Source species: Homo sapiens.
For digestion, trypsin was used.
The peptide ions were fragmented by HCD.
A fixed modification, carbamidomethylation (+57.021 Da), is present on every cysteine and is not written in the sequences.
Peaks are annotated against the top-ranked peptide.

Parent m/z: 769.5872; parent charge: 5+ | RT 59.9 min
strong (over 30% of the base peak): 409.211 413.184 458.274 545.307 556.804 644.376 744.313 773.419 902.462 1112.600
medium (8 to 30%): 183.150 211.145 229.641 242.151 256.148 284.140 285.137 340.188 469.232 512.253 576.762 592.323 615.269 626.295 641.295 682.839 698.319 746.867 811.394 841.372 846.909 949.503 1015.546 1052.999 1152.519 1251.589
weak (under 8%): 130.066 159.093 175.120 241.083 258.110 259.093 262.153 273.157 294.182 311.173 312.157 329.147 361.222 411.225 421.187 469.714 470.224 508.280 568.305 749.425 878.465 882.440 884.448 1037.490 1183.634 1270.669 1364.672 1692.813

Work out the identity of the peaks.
{"175.120": "y1 +R", "262.153": "y2 +S", "361.222": "y3 +V", "458.274": "y4 +P", "229.641": "y4++", "545.307": "y5 +S", "273.157": "y5++", "644.376": "y6 +V", "773.419": "y7 +E", "902.462": "y8 +E", "1015.546": "y9 +I", "508.280": "y9++", "1112.600": "y10 +P", "556.804": "y10++", "1183.634": "y11 +A", "592.323": "y11++", "1270.669": "y12 +S", "285.137": "b2 +FH", "615.269": "b5 +SGW", "744.313": "b6 +E", "841.372": "b7 +P", "421.187": "b7++", "469.714": "b8++ +P", "1037.490": "b9 +V", "1152.519": "b10 +D", "576.762": "b10++", "1251.589": "b11 +V", "626.295": "b11++", "1364.672": "b12 +L", "682.839": "b12++", "746.867": "b13++ +Q", "811.394": "b14++ +E", "1692.813": "b15 +A", "846.909": "b15++", "1052.999": "b18++ +PWE", "884.448": "y8-H2O", "183.150": "int. PI-CO", "211.145": "int. PI", "241.083": "int. EE-H2O", "242.151": "int. LQ", "256.148": "int. PW-CO", "258.110": "int. QE", "259.093": "int. EE", "284.140": "int. PW", "294.182": "int. PPV", "312.157": "int. PVD", "329.147": "int. QEA", "340.188": "int. PIE", "409.211": "int. PPVD", "411.225": "int. PVDV", "413.184": "int. WEP", "469.232": "int. PIEE", "512.253": "int. PWEV", "568.305": "int. PIEEV", "641.295": "int. PWEVE", "698.319": "int. PWEVEG", "159.093": "immonium W"}

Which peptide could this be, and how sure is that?
FHSGWEPPVDVLQEAPWEVEGLASAPIEEVSPVSR
Conf.: very high, 99%

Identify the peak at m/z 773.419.
Assignment for m/z 773.419: y7, i.e. the last 7 residues (EVSPVSR), charge 1+.

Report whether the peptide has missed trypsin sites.
It has none.

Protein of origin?
Epidermal growth factor receptor kinase substrate 8-like protein 2 (EPS8L2, Q9H6S3), residues 419 to 453.

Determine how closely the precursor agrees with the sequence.
Using the theoretical m/z of 769.5831, one obtains an error of +5.3 ppm.